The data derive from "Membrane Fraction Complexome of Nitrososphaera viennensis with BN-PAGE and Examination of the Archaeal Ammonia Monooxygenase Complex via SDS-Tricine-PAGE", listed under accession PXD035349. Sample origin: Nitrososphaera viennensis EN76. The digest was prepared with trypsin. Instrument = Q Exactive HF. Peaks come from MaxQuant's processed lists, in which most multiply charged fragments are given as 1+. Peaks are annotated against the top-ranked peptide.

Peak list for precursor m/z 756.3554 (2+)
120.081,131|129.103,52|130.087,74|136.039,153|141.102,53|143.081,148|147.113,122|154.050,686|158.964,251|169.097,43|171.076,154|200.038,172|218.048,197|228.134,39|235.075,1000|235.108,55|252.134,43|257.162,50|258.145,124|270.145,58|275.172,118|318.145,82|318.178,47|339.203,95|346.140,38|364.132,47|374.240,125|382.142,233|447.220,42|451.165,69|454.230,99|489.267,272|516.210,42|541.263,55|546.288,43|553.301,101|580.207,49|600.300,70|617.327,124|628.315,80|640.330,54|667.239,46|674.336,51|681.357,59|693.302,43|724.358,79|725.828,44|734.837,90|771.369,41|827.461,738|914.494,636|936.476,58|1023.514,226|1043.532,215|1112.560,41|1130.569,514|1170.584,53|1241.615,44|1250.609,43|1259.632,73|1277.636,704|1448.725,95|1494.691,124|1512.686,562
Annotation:
m/z 147.113: y1
m/z 275.172: y2
m/z 374.240: y3
m/z 489.267: y4
m/z 617.327: y5
m/z 827.461: y7
m/z 914.494: y8
m/z 1043.532: y9
m/z 1130.569: y10
m/z 1277.636: y11
m/z 235.075: b2
m/z 382.142: b3
m/z 129.103: y1-18
m/z 130.087: y1-17
m/z 257.162: y2-18
m/z 258.145: y2-17
m/z 600.300: y5-17
m/z 1112.560: y10-18
m/z 1259.632: y11-18
m/z 171.076: b2-64
m/z 318.145: b3-64
m/z 364.132: b3-18
m/z 451.165: b4-18
m/z 580.207: b5-18
m/z 667.239: b6-18
m/z 724.358: prec-64^2
m/z 228.134: int. VQ
m/z 235.108: int. FS
m/z 339.203: int. PLQ
m/z 454.230: int. PLQD
m/z 553.301: int. PLQDV
m/z 681.357: int. PLQDVQ
m/z 120.081: imm. F
Likeliest peptide: SM[Oxidation]FSESPLQDVQK
Est. probability: 0.99
Elemental formula: C64H102N16O24S
Calculated monoisotopic mass: 1510.6974 Da
Explained intensity: 63%
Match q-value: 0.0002
Protein's organism: Nitrososphaera viennensis